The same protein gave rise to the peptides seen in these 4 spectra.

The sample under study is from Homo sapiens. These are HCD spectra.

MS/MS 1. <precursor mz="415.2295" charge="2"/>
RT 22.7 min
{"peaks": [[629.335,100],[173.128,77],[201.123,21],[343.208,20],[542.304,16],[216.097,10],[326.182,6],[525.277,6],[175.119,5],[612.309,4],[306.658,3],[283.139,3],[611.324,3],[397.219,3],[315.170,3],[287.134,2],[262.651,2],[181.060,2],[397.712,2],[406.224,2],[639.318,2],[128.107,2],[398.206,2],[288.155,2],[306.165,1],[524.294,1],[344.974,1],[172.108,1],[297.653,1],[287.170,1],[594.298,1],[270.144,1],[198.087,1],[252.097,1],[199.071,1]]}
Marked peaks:
173.128  a2
175.119  y1
198.087  internal SQ-H2O
201.123  b2
216.097  internal SQ
270.144  b3-H2O
287.134  internal SQA
288.155  b3
306.165  y6-H2O++
306.658  y6-NH3++
315.170  y6++
326.182  y3-NH3
343.208  y3
397.219  y4-NH3
398.206  b4-H2O
406.224  parent-H2O++
525.277  y5-NH3
542.304  y5
611.324  y6-H2O
612.309  y6-NH3
629.335  y6
Peptide call: SLSQAPAR
Chance of being right: 0.95

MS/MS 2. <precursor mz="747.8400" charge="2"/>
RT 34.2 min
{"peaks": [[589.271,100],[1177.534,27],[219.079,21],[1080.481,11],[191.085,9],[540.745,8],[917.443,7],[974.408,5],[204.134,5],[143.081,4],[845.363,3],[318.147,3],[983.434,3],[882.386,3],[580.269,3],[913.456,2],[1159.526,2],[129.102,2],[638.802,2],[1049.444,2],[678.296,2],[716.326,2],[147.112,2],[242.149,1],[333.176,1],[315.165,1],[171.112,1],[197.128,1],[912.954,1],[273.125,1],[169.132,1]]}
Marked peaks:
129.102  y1-H2O
147.112  y1
169.132  internal VP-CO
191.085  a2
197.128  internal VP
204.134  y2
219.079  b2
315.165  y3-H2O
318.147  b3
333.176  y3
540.745  y10++
580.269  y11-H2O++
589.271  y11++
638.802  y12++
678.296  y6
882.386  y8
983.434  y9
1080.481  y10
1159.526  y11-H2O
1177.534  y11
Peptide call: SMVPPTGFSEEEGK
Chance of being right: 0.99

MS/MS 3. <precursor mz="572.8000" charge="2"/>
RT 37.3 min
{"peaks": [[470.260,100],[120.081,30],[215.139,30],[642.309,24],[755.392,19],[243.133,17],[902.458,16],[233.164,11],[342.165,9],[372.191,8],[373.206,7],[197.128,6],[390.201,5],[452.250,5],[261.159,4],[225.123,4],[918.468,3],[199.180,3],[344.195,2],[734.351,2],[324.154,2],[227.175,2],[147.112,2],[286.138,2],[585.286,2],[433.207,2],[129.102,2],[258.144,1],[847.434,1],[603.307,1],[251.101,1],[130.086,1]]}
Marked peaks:
120.081  F immonium
129.102  y1-H2O
130.086  y1-NH3
147.112  y1
215.139  a2
225.123  b2-H2O
233.164  internal LF-CO
243.133  b2
258.144  y2-H2O
261.159  internal LF
286.138  internal LGD
324.154  internal PPE
372.191  b3-H2O
373.206  y3
390.201  b3
433.207  internal FLGD
452.250  y4-H2O
470.260  y4
585.286  y5
642.309  y6
755.392  y7
902.458  y8
Peptide call: ELFLGDPPEK
Chance of being right: 0.99

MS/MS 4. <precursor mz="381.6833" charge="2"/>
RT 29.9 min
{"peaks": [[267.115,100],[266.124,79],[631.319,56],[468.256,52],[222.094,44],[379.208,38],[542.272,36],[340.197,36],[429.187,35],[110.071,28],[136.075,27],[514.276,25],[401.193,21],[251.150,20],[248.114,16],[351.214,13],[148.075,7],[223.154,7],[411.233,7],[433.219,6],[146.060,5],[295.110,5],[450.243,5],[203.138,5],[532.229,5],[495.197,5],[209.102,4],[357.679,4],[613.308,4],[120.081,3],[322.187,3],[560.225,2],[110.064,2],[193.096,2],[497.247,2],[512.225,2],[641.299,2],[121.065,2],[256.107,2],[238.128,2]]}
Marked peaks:
110.071  H immonium
136.075  Y immonium
203.138  y2
209.102  internal AH
223.154  internal HL-CO
251.150  internal HL
266.124  internal GAH
267.115  a2
295.110  b2
322.187  y3-H2O
340.197  y3
379.208  internal GAHL
411.233  y4
429.187  internal YGAH
468.256  y5
532.229  a5
560.225  b5
631.319  y6
Peptide call: MYGAHLA
Chance of being right: 0.99

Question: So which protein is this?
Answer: Brevican core protein (BCAN, Q96GW7).

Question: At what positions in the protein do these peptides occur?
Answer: ELFLGDPPEK (258-267), SMVPPTGFSEEEGK (438-451), SLSQAPAR (505-512), MYGAHLA (718-724).

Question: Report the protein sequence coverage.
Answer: Coverage 4% (39/911 residues).